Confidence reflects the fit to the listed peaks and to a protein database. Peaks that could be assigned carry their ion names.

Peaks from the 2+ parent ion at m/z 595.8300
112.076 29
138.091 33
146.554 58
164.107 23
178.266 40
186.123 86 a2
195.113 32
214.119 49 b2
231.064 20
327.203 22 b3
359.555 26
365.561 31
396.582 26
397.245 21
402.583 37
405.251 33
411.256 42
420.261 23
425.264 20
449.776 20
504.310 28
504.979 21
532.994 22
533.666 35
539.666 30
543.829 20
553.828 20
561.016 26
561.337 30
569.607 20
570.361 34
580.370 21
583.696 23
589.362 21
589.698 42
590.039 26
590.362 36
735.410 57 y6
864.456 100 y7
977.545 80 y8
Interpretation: NVIEAVYNRL (probable)
Formula: C53H87N15O16
Calculated mass: 1189.6455 Da
Mass error: -0.1 ppm
Explained intensity: 29%
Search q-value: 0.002
Organism: Homo sapiens
Residues whose order the peaks leave open: N1-V2, A5-L10

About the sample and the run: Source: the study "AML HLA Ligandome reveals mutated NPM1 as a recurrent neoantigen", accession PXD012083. Sample organism: Homo sapiens. Sample conditions: clinical group: acute myeloid leukemia; extract: HLA-bound peptides (immunoprecipitation). The workflow contained no protease digestion step. Fragmented by HCD.